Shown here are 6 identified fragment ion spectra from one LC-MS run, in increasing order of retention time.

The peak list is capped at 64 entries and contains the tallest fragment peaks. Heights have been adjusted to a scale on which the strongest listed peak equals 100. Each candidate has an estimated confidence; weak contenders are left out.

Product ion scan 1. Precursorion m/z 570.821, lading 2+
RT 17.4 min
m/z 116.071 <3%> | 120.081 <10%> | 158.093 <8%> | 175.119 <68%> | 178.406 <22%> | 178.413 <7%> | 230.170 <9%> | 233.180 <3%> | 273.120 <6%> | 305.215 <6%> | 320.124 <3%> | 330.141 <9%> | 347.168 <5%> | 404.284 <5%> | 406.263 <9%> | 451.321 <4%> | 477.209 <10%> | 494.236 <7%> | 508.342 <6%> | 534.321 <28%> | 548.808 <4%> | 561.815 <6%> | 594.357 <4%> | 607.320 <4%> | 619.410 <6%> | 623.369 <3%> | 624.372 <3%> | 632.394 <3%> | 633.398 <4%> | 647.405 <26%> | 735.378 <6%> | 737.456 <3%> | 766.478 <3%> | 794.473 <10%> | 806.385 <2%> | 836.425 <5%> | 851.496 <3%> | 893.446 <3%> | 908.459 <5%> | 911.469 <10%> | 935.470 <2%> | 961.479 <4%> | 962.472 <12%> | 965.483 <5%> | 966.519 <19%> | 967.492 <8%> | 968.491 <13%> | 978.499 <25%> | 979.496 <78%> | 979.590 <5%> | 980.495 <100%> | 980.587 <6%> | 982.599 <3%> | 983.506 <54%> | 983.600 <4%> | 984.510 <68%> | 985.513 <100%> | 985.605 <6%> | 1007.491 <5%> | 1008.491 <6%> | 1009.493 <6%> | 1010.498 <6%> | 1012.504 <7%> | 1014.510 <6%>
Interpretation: (tmtpro)-TQIFGDR
Confidence: very high
Modifications: a TMTpro tag on the N-terminus
Elemental formula: C44[13C]7H82N12[15N]2O15
Explained intensity: 28%
Bond coverage: 6 of 6
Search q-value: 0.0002
Observed mass: 1139.627 Da
Ions assigned: y1+ +R at 175.119 | y3+ +GD at 347.168 | y4+ +F at 494.236 | y5+ +I at 607.320 | y6+ +Q at 735.378 | b1+ +(tmtpro)-T at 406.263 | b2+ +Q at 534.321 | b3+ +I at 647.405 | b4+ +F at 794.473 | b5+ +G at 851.496 | b6+ +D at 966.519 | y1-NH3+ at 158.093 | y2-NH3+ at 273.120 | y3-NH3+ at 330.141 | y4-NH3+ at 477.209 | a3+ at 619.410 | a4+ at 766.478 | p-H2O++ at 561.815 | internal-FGD at 320.124 | F immonium at 120.081 | intact tag at 305.215

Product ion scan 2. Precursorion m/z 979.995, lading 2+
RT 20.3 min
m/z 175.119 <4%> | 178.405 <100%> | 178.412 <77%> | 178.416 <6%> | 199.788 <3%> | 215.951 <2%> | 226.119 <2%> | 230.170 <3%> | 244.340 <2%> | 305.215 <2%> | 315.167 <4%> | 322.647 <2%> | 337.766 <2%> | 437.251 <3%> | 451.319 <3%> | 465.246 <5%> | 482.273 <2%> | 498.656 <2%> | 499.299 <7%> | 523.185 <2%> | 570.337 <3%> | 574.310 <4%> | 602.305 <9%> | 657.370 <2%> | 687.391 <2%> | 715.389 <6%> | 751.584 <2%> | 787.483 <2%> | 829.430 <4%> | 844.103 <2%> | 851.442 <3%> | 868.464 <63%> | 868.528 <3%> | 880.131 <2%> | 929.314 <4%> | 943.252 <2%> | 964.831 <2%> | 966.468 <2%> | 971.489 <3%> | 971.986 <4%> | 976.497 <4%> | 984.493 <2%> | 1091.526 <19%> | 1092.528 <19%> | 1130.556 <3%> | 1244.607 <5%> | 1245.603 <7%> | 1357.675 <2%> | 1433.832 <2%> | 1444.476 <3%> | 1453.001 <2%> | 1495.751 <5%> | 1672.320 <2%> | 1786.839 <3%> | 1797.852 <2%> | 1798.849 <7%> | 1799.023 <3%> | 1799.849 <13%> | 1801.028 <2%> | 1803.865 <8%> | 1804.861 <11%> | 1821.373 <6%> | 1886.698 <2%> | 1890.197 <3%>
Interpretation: (tmtpro)-C(cam)HLNFDPNSAPGVAR
Confidence: very high
Modifications: a TMTpro tag on the N-terminus and carbamidomethylation on C1
Elemental formula: C78[13C]7H132N24[15N]2O25S
Explained intensity: 39%
Bond coverage: 10 of 14
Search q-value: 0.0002
Observed mass: 1957.975 Da
Ions assigned: y1+ +R at 175.119 | y5+ at 499.299 | y6+ +A at 570.337 | y7+ +S at 657.370 | y9+ +PN at 868.464 | y11+ +FD at 1130.556 | y12+ +N at 1244.607 | y13+ +L at 1357.675 | b1+ +(tmtpro)-C(cam) at 465.246 | b2+ +H at 602.305 | b3+ +L at 715.389 | b4+ +N at 829.430 | b5+ +F at 976.497 | b6+ +D at 1091.526 | y5-NH3+ at 482.273 | y9-NH3+ at 851.442 | y10-NH3+ at 966.468 | a1+ at 437.251 | a2+ at 574.310 | a3+ at 687.391 | p-NH3++ at 971.489 | internal-APG at 226.119 | intact tag at 305.215 | p-NH3++ iso1 at 971.986 | b6+ iso1 at 1092.528 | y12+ iso1 at 1245.603

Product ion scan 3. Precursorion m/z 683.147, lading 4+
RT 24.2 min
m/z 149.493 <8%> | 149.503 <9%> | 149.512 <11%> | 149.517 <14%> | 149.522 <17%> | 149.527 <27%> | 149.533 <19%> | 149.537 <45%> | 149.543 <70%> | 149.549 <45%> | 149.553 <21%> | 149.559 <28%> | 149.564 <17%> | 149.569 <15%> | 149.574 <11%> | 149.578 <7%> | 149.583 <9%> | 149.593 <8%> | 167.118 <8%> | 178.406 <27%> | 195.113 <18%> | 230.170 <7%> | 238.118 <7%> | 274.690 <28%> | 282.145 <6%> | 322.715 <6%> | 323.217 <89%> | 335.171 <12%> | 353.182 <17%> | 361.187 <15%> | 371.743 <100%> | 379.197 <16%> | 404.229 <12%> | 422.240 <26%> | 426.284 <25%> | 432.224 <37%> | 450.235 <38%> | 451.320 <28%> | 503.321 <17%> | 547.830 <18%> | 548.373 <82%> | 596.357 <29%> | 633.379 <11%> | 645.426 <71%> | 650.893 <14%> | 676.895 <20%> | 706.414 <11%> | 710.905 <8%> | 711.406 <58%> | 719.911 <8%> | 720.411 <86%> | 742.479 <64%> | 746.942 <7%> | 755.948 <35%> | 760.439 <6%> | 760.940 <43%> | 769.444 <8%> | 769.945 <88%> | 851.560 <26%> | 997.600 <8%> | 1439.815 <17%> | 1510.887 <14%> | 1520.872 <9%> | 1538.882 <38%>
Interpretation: (tmtpro)-NK(tmtpro)PGPYSSVPPPSAPPPK(tmtpro)
Confidence: high
Modifications: a TMTpro tag on the N-terminus, a TMTpro tag on K2 and a TMTpro tag on K18
Elemental formula: C108[13C]21H204N24[15N]6O33
Explained intensity: 63%
Bond coverage: 12 of 17
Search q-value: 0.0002
Observed mass: 2728.559 Da
Ions assigned: y1+ +K(tmtpro) at 451.320 | y2+ +P at 548.373 | y2++ at 274.690 | y3+ +P at 645.426 | y3++ at 323.217 | y4+ +P at 742.479 | y4++ at 371.743 | y7+ +PSA at 997.600 | y8++ +P at 547.830 | y9++ +P at 596.357 | b2+ +(tmtpro)-NK(tmtpro) at 851.560 | b2++ at 426.284 | b4++ +PG at 503.321 | b6++ +PY at 633.379 | b7++ +S at 676.895 | b8+ +S at 1439.815 | b8++ at 720.411 | b9+ +V at 1538.882 | b9++ at 769.945 | b8-H2O++ at 711.406 | b9-H2O+ at 1520.872 | b9-H2O++ at 760.940 | a9+ at 1510.887 | internal-PP-CO at 167.118 | internal-PP at 195.113 | internal-PPS at 282.145 | internal-PPSA at 353.182 | internal-PPPS at 379.197 | internal-PPPSA at 450.235

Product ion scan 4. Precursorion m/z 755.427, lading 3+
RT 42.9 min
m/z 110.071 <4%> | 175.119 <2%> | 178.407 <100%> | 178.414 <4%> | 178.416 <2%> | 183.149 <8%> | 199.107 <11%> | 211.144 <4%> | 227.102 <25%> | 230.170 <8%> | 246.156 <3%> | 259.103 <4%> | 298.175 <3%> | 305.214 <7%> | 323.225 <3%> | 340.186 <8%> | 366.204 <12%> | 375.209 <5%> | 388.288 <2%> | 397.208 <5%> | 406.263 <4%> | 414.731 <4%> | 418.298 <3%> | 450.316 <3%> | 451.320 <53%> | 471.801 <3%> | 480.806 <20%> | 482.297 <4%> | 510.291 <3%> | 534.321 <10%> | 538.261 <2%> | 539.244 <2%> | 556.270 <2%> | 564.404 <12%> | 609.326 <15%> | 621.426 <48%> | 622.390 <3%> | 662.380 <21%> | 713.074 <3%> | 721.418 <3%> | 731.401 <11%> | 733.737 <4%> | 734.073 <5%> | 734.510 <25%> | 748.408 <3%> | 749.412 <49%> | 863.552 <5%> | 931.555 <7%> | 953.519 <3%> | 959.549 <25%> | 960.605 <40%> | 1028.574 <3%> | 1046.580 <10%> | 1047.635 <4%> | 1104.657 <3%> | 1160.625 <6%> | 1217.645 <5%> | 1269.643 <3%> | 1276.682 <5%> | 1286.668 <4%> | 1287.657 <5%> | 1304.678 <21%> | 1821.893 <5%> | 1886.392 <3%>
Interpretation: (tmtpro)-TQQSPISNGSPELGIK(tmtpro)
Confidence: very high
Modifications: a TMTpro tag on the N-terminus and a TMTpro tag on K16
Elemental formula: C86[13C]14H168N22[15N]4O32
Explained intensity: 69%
Bond coverage: 14 of 15
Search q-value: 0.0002
Observed mass: 2263.259 Da
Ions assigned: y1+ +K(tmtpro) at 451.320 | y2+ +I at 564.404 | y3+ +G at 621.426 | y4+ +L at 734.510 | y5+ +E at 863.552 | y6+ +P at 960.605 | y6++ at 480.806 | y7+ +S at 1047.635 | y8+ +G at 1104.657 | b1+ +(tmtpro)-T at 406.263 | b2+ +Q at 534.321 | b3+ +Q at 662.380 | b4+ +S at 749.412 | b6+ +PI at 959.549 | b7+ +S at 1046.580 | b8+ +N at 1160.625 | b9+ +G at 1217.645 | b10+ +S at 1304.678 | y6-H2O++ at 471.801 | b4-H2O+ at 731.401 | b7-H2O+ at 1028.574 | b10-H2O+ at 1286.668 | b10-NH3+ at 1287.657 | a4+ at 721.418 | a6+ at 931.555 | a10+ at 1276.682 | internal-PI-CO at 183.149 | internal-PE-CO at 199.107 | internal-PI at 211.144 | internal-PE at 227.102 | internal-SNG at 259.103 | internal-SPI at 298.175 | internal-PEL at 340.186 | internal-PELG at 397.208 | internal-PELGI at 510.291 | internal-PISNGS at 556.270 | intact tag at 305.214

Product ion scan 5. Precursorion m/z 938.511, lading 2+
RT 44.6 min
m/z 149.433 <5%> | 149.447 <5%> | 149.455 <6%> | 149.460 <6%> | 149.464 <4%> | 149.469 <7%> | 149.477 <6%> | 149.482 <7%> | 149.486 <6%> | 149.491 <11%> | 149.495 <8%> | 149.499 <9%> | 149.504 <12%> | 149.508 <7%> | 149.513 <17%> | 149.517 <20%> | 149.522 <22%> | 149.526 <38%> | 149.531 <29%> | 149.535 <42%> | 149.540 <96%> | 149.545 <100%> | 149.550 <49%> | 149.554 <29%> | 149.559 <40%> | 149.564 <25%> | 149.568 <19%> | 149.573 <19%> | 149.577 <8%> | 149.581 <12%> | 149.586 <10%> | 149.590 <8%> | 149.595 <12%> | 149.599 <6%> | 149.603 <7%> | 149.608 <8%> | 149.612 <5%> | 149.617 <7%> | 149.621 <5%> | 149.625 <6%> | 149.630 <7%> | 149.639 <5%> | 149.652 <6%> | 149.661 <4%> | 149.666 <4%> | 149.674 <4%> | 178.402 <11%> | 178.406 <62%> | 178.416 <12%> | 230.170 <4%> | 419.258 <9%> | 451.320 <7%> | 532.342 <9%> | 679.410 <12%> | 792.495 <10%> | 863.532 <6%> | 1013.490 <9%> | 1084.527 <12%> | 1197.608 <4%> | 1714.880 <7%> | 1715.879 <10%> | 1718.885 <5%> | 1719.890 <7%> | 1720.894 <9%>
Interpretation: (tmtpro)-NIFIAGC(cam)SEEK(tmtpro)
Confidence: high
Modifications: a TMTpro tag on the N-terminus, carbamidomethylation on C7 and a TMTpro tag on K11
Elemental formula: C70[13C]14H136N16[15N]4O25S
Explained intensity: 8%
Bond coverage: 6 of 10
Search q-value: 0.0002
Observed mass: 1875.007 Da
Ions assigned: y1+ +K(tmtpro) at 451.320 | y6+ at 1013.490 | y7+ +A at 1084.527 | y8+ +I at 1197.608 | b1+ +(tmtpro)-N at 419.258 | b2+ +I at 532.342 | b3+ +F at 679.410 | b4+ +I at 792.495 | b5+ +A at 863.532

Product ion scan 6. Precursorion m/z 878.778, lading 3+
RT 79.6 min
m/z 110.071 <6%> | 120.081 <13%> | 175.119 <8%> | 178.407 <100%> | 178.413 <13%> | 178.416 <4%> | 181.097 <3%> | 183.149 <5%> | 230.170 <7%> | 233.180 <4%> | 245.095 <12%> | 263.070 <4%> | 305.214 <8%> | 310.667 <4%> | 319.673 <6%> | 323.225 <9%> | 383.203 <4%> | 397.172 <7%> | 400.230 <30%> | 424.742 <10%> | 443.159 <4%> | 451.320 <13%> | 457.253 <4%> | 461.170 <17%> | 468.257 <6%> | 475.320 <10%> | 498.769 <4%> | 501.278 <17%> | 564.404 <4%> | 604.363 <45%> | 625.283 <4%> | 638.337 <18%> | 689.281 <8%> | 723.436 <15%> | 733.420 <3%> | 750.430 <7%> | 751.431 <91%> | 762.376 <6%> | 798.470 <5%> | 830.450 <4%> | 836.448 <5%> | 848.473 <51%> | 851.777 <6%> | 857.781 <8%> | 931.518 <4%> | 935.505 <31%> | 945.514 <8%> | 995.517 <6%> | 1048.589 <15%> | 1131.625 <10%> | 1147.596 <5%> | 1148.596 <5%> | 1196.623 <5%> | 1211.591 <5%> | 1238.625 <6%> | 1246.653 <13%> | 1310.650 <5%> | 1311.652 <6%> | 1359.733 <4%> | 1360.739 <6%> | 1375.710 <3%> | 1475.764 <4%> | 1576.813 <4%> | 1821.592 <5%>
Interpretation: (tmtpro)-GLEFPM(ox)TDLDM(ox)LSPIHTPQR
Confidence: very high
Modifications: a TMTpro tag on the N-terminus, oxidation on M6 and oxidation on M11
Elemental formula: C109[13C]7H185N27[15N]2O36S2
Explained intensity: 60%
Bond coverage: 13 of 19
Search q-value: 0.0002
Observed mass: 2633.312 Da
Ions assigned: y1+ +R at 175.119 | y3+ +PQ at 400.230 | y4+ +T at 501.278 | y5+ +H at 638.337 | y5++ at 319.673 | y7++ +PI at 424.742 | y8+ +S at 935.505 | y8++ at 468.257 | y9+ +L at 1048.589 | y11+ +DM(ox) at 1310.650 | b2+ +(tmtpro)-GL at 475.320 | b3+ +E at 604.363 | b4+ +F at 751.431 | b6+ +PM(ox) at 995.517 | b8+ +TD at 1211.591 | y3-NH3+ at 383.203 | y5-H2O++ at 310.667 | y10-CH4SO+ at 1131.625 | y11-CH4SO+ at 1246.653 | y12-CH4SO+ at 1359.733 | b4-H2O+ at 733.420 | b6-CH4SO+ at 931.518 | b8-CH4SO+ at 1147.596 | b10-CH4SO+ at 1375.710 | a4+ at 723.436 | internal-PM(ox) at 245.095 | internal-DM(ox) at 263.070 | internal-PM(ox)TD at 461.170 | internal-PM(ox)TDLD at 689.281 | H immonium at 110.071 | F immonium at 120.081 | intact tag at 305.214 | b8-CH4SO+ iso1 at 1148.596 | y11+ iso1 at 1311.652 | y12-CH4SO+ iso1 at 1360.739

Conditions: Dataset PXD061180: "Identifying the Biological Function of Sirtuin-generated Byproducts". This one is from Homo sapiens. Experimental condition: strain: HCT116; material: cell lysate; extract: soluble fraction after 48-58 °C heat gradient; multiplexed treatments: water control, O-acetyl-ADP-ribose, ADP-ribose, nicotinamide, NAD, AMP (1 mM each). Digestion protease: trypsin. The fragmentation method was HCD, and the measurements were made on Orbitrap Fusion Lumos.